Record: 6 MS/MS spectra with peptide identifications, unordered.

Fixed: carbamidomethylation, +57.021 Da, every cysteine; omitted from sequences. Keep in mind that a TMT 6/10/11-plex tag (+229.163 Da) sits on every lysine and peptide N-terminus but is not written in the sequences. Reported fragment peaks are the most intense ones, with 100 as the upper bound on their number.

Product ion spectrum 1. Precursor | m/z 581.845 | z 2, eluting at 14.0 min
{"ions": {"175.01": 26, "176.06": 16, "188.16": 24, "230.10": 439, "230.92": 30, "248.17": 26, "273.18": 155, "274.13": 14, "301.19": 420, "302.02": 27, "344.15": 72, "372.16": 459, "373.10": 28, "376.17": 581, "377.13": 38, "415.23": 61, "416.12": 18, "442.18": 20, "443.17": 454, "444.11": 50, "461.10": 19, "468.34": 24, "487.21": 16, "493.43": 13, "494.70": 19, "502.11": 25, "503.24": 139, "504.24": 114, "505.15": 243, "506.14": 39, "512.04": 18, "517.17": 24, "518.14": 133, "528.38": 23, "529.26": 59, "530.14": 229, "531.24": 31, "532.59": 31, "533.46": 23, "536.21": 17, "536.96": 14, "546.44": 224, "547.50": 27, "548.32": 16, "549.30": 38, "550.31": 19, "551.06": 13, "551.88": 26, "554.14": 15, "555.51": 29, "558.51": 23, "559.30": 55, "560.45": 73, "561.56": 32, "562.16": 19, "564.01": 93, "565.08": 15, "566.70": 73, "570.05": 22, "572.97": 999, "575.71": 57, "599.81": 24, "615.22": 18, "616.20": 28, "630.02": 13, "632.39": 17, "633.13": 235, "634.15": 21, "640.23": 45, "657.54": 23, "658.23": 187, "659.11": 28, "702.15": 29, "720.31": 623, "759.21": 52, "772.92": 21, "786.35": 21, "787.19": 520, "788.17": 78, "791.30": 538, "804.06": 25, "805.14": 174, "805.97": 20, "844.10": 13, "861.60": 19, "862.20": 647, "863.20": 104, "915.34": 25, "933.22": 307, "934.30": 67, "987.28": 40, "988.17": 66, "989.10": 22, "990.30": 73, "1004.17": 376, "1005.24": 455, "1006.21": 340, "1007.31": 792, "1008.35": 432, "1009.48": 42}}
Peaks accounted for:
| m/z | ion |
|---|---|
| 376.17 | y1 |
| 505.15 | y2 |
| 633.13 | y3 |
| 720.31 | y4 |
| 791.30 | y5 |
| 862.20 | y6 |
| 301.19 | b1 |
| 372.16 | b2 |
| 443.17 | b3 |
| 530.14 | b4 |
| 658.23 | b5 |
| 787.19 | b6 |
| 616.20 | y3-17 |
| 640.23 | b5-18 |
| 273.18 | a1 |
| 344.15 | a2 |
| 415.23 | a3 |
| 572.97 | precursor-18^2+ |
| 373.10 | b2 13C |
| 377.13 | y1 13C |
| 444.11 | b3 13C |
| 506.14 | y2 13C |
| 531.24 | b4 13C |
| 634.15 | y3 13C |
| 659.11 | b5 13C |
| 788.17 | b6 13C |
| 863.20 | y6 13C |
Call: AAASQEK
Posterior probability: 99%
Next best: none

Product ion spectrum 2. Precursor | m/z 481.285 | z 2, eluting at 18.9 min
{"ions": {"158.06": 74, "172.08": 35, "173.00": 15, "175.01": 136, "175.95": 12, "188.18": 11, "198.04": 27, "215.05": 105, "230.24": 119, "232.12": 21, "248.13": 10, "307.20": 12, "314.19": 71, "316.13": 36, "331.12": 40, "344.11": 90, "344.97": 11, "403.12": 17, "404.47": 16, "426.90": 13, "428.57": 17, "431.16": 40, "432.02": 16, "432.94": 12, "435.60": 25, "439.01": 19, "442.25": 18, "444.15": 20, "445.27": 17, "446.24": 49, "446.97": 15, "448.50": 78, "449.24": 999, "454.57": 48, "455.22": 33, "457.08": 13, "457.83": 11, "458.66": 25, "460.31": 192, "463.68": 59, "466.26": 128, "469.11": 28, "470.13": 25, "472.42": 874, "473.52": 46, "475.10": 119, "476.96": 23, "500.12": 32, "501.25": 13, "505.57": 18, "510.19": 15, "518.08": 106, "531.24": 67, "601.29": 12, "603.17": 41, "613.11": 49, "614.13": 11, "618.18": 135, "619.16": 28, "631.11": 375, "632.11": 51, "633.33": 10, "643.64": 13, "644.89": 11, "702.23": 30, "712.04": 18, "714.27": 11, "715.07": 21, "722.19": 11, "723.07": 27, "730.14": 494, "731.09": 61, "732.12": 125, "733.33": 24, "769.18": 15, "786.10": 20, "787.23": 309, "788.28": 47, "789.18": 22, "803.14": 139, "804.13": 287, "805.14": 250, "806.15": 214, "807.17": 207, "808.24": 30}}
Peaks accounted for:
| m/z | ion |
|---|---|
| 175.01 | y1 |
| 232.12 | y2 |
| 331.12 | y3 |
| 531.24 | y5 |
| 618.18 | y6 |
| 344.11 | b1 |
| 431.16 | b2 |
| 518.08 | b3 |
| 631.11 | b4 |
| 730.14 | b5 |
| 787.23 | b6 |
| 215.05 | y2-17 |
| 500.12 | b3-18 |
| 613.11 | b4-18 |
| 316.13 | a1 |
| 472.42 | precursor-18^2+ |
| 432.02 | b2 13C |
| 501.25 | b3-18 13C |
| 619.16 | y6 13C |
| 632.11 | b4 13C |
| 731.09 | b5 13C |
| 788.28 | b6 13C |
Call: NSSLVGR
Posterior probability: 98%
Next best: none

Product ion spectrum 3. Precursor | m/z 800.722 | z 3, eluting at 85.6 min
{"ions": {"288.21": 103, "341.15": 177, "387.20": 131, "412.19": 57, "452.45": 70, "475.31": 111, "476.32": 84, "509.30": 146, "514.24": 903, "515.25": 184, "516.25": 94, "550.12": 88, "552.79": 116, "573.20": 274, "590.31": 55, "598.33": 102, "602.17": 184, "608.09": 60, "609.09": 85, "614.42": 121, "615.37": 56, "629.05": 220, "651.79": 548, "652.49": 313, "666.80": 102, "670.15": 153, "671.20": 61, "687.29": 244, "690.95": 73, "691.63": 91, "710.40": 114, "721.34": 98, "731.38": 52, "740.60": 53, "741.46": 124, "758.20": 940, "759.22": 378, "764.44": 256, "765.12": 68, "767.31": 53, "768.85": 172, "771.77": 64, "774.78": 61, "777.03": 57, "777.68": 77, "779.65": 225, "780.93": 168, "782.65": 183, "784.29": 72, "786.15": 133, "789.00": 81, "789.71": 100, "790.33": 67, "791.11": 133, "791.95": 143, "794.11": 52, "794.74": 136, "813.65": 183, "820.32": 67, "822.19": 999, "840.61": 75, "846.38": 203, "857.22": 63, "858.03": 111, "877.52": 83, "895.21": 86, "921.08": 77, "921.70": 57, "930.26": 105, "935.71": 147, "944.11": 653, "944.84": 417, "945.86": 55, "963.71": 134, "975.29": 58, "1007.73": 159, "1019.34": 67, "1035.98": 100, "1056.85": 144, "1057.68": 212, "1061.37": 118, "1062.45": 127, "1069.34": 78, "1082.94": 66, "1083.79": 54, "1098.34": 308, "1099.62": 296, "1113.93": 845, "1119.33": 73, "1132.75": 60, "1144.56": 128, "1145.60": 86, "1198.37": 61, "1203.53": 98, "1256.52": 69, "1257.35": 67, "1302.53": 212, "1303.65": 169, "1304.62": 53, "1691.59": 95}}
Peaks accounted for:
| m/z | ion |
|---|---|
| 288.21 | y2 |
| 387.20 | y3 |
| 629.05 | y5 |
| 1019.34 | y8 |
| 1302.53 | y11 |
| 651.79 | y11^2+ |
| 857.22 | y15^2+ |
| 687.29 | b4 |
| 1098.34 | b8 |
| 598.33 | b9^2+ |
| 691.63 | b11^2+ |
| 1007.73 | b16^2+ |
| 1056.85 | b17^2+ |
| 1113.93 | b18^2+ |
| 764.44 | y13-18^2+ |
| 670.15 | b4-17 |
| 877.52 | b14-18^2+ |
| 758.20 | y6 or b5 |
| 822.19 | y14^2+ or b13^2+ |
| 794.74 | precursor-18^3+ |
| 671.20 | b4-17 13C |
| 1303.65 | y11 13C |
Call: EEAQAPDQPDACTELEVIR
Posterior probability: 99%
Next best: none

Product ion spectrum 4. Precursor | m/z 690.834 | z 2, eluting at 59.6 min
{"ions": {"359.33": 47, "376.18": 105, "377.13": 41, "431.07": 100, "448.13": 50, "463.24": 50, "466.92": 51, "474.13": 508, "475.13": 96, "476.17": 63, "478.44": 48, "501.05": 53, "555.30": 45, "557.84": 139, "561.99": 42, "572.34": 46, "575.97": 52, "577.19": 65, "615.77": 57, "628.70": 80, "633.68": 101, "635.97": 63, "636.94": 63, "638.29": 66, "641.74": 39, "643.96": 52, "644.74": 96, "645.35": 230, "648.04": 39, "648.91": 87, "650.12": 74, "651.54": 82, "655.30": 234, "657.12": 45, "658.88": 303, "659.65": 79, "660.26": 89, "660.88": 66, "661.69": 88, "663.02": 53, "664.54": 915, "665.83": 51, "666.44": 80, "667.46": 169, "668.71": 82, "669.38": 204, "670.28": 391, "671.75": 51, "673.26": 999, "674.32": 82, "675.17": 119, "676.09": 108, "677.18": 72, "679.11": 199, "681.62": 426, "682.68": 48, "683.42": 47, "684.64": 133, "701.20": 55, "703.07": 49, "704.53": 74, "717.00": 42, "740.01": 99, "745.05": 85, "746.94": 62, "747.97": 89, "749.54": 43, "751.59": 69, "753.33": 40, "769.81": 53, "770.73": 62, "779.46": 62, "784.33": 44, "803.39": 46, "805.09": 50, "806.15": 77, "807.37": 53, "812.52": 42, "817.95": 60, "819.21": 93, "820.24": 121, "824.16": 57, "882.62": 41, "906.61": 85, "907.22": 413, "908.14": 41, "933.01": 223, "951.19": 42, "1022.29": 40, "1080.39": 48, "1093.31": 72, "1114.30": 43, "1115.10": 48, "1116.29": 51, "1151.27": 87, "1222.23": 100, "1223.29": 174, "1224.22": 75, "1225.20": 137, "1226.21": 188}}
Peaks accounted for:
| m/z | ion |
|---|---|
| 448.13 | y3 |
| 907.22 | y6 |
| 1022.29 | y7 |
| 474.13 | b2 |
| 820.24 | b4 |
| 1093.31 | b6 |
| 431.07 | y3-17 |
| 681.62 | precursor-18^2+ |
| 475.13 | b2 13C |
| 908.14 | y6 13C |
Call: EDCWICIR
Posterior probability: 90%
Next best: none

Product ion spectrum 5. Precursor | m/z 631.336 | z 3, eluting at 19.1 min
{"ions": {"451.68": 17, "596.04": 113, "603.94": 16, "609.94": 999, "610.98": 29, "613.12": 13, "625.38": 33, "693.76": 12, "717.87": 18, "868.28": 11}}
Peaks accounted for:
| m/z | ion |
|---|---|
| 625.38 | precursor-18^3+ |
Call: M[Oxidation]ENGPSESKPVSR
Posterior probability: 90%
Next best: none

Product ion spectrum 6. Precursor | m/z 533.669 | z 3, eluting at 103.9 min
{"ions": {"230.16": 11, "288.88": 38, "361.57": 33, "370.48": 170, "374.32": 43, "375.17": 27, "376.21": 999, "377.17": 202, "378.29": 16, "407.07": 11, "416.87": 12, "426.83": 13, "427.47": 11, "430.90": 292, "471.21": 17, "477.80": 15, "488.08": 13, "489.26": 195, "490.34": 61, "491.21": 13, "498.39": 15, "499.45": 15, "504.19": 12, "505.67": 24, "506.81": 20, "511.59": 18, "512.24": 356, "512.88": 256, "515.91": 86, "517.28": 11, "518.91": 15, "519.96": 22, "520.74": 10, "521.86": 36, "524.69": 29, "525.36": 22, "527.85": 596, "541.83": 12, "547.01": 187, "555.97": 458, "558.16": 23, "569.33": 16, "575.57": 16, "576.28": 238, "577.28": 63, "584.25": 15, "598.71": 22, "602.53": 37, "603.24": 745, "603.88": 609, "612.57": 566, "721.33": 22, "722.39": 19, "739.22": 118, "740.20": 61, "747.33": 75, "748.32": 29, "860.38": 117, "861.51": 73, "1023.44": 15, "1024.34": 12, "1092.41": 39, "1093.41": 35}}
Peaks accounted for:
| m/z | ion |
|---|---|
| 376.21 | y1 |
| 489.26 | y2 |
| 576.28 | y3 |
| 739.22 | y4 |
| 370.48 | y4^2+ |
| 747.33 | b4 |
| 374.32 | b4^2+ |
| 860.38 | b5 |
| 430.90 | b5^2+ |
| 512.24 | b6^2+ |
| 555.97 | b7^2+ |
| 612.57 | b8^2+ |
| 721.33 | y4-18 |
| 547.01 | b7-18^2+ |
| 603.24 | b8-18^2+ |
| 527.85 | precursor-18^3+ |
| 377.17 | y1 13C |
| 490.34 | y2 13C |
| 577.28 | y3 13C |
| 740.20 | y4 13C |
| 748.32 | b4 13C |
| 861.51 | b5 13C |
Call: LLQYLYSLK
Posterior probability: 99%
Next best: none

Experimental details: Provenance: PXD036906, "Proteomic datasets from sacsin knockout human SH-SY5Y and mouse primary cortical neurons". The sample was prepared from Mus musculus. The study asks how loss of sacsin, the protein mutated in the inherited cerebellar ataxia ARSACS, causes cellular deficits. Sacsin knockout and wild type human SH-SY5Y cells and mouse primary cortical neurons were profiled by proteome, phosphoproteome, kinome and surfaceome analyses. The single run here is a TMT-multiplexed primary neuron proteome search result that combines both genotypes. Protein digestion was performed with trypsin. The peptide ions were fragmented by CID. Expect fragment mass errors of up to 0.5 m/z.